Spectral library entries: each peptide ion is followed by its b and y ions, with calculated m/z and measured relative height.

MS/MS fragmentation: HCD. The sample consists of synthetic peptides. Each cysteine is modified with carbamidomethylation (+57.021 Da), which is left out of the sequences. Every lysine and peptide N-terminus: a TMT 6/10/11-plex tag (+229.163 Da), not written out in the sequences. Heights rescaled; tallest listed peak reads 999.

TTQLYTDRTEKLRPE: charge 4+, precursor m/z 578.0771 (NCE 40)
<peaks>
245.113: 652 y2
331.218: 174 b1
401.214: 43 y3
419.921: 608 y8(3+)
432.266: 391 b2
436.282: 174 y5(2+)
500.803: 87 y6(2+)
514.298: 87 y4
551.327: 261 y7(2+)
560.324: 999 b3
583.995: 43 y12(3+)
599.337: 87 b11(3+)
604.827: 87 b8(2+)
629.377: 174 y8(2+)
637.031: 87 b12(3+)
660.363: 130 y14(3+)
673.408: 434 b4
719.872: 87 b10(2+)
737.415: 87 y10(2+)
818.946: 130 y11(2+)
836.472: 43 b5
875.488: 87 y12(2+)
990.042: 87 y14(2+)
1052.546: 87 b7
</peaks>

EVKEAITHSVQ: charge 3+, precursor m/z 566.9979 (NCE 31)
<peaks>
147.076: 622 y1
246.145: 229 y2
333.177: 33 y3
359.213: 33 b1
472.794: 82 b4(2+)
508.313: 164 b5(2+)
564.855: 409 b6(2+)
571.283: 33 y5
615.379: 999 b7(2+)
670.890: 33 y10(2+)
683.908: 360 b8(2+)
727.424: 311 b9(2+)
776.959: 65 b10(2+)
</peaks>

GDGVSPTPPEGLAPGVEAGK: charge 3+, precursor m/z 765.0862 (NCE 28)
<peaks>
376.276: 70 y1
402.219: 50 b2
433.297: 270 y2
443.763: 789 y7(2+)
479.282: 100 y8(2+)
504.334: 240 y3
558.308: 110 b4
633.377: 300 y4
645.341: 170 b5
677.382: 20 y12(2+)
725.909: 470 y13(2+)
732.445: 60 y5
789.467: 90 y6
843.441: 789 b7
886.520: 999 y7
957.557: 100 y8
1127.662: 20 y10
1166.589: 30 b10
1223.611: 50 b11
1336.695: 100 b12
1353.758: 20 y12
1407.732: 330 b13
</peaks>

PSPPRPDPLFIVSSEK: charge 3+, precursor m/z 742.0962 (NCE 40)
<peaks>
376.276: 300 y1
382.734: 100 b5(2+)
414.255: 160 b2
431.261: 10 b6(2+)
488.774: 999 b7(2+)
505.318: 70 y2
592.350: 100 y3
593.843: 40 b9(2+)
667.377: 110 b10(2+)
679.382: 250 y4
723.919: 50 b11(2+)
773.453: 30 b12(2+)
778.451: 220 y5
816.969: 20 b13(2+)
891.535: 70 y6
906.017: 30 y14(2+)
949.533: 10 y15(2+)
976.541: 140 b7
1038.603: 60 y7
1186.678: 20 b9
1248.740: 230 y9
1333.747: 30 b10
1460.820: 20 y11
</peaks>

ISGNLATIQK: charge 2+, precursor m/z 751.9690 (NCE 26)
<peaks>
343.254: 989 b1
376.276: 739 y1
430.286: 240 b2
487.308: 160 b3
504.334: 679 y2
601.351: 340 b4
617.418: 370 y3
714.435: 380 b5
718.466: 529 y4
785.472: 440 b6
789.503: 539 y5
886.520: 350 b7
902.587: 190 y6
999.604: 350 b8
1073.652: 220 y8
1127.662: 390 b9
1160.684: 999 y9
</peaks>

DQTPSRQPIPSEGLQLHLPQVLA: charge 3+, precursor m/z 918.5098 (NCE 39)
<peaks>
203.139: 40 y2
345.197: 250 b1
457.748: 60 b6(2+)
473.256: 90 b2
521.778: 70 b7(2+)
527.319: 100 y5
570.304: 60 b8(2+)
574.303: 170 b3
626.846: 400 b9(2+)
675.372: 30 b10(2+)
718.888: 60 b11(2+)
758.388: 20 b5
783.410: 210 b12(2+)
811.920: 629 b13(2+)
868.462: 470 b14(2+)
914.489: 50 b6
932.492: 999 b15(2+)
989.034: 360 b16(2+)
1042.548: 40 b7
1057.563: 90 b17(2+)
1252.685: 100 b9
</peaks>

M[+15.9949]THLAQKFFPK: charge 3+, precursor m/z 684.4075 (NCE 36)
<peaks>
308.160: 10 b3(2+)
364.702: 10 b4(2+)
376.276: 230 y1
377.206: 70 b1
473.328: 999 y2
478.253: 30 b2
562.865: 120 y5(2+)
615.312: 80 b3
620.397: 310 y3
626.895: 130 y6(2+)
642.879: 70 b7(2+)
662.413: 390 y7(2+)
716.413: 80 b8(2+)
718.955: 210 y8(2+)
728.396: 50 b4
767.465: 240 y4
787.485: 659 y9(2+)
789.947: 80 b9(2+)
799.433: 30 b5
838.008: 250 y10(2+)
927.492: 30 b6
1124.723: 60 y5
1252.782: 40 y6
1323.819: 60 y7
1675.939: 60 b10
</peaks>

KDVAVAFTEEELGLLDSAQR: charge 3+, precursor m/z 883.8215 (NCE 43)
<peaks>
175.119: 230 y1
294.218: 20 b1(2+)
303.178: 40 y2
351.731: 999 b2(2+)
374.215: 40 y3
401.265: 430 b3(2+)
436.784: 979 b4(2+)
461.247: 719 y4
486.318: 739 b5(2+)
521.837: 689 b6(2+)
576.274: 100 y5
587.428: 50 b1
595.371: 180 b7(2+)
645.895: 80 b8(2+)
689.358: 90 y6
702.455: 170 b2
710.416: 80 b9(2+)
774.937: 60 b10(2+)
801.523: 80 b3
802.442: 30 y7
839.459: 40 b11(2+)
859.463: 220 y8
872.561: 190 b4
971.629: 100 b5
972.547: 120 y9
1042.666: 90 b6
1101.590: 60 y10
1189.734: 30 b7
1230.632: 50 y11
1359.675: 20 y12
1460.723: 20 y13
</peaks>

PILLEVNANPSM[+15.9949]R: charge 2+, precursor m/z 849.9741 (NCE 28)
<peaks>
175.119: 390 y1
440.307: 639 b2
506.239: 220 y4
553.391: 999 b3
620.282: 100 y5
666.475: 470 b4
691.319: 80 y6
795.518: 629 b5
805.362: 160 y7
894.586: 290 b6
904.431: 200 y8
1008.629: 110 b7
1033.473: 150 y9
1079.666: 170 b8
1146.557: 170 y10
1193.709: 290 b9
1259.641: 120 y11
</peaks>